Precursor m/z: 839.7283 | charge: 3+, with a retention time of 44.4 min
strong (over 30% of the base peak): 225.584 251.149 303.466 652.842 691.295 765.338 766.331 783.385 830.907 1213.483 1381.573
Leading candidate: ISKEHYSYKPAETSMSAEEMAK (60%)
Peaks accounted for: 765.338 [y7] | 1381.573 [y13] | 691.295 [y13++] | 652.842 [b11++]

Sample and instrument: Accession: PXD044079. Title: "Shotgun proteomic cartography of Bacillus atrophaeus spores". Material from Bacillus atrophaeus ATCC 9372 was analysed. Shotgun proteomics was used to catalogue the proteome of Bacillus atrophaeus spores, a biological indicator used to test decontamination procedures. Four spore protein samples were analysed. The digest was prepared with trypsin. The mass spectrometer was Q Exactive HF.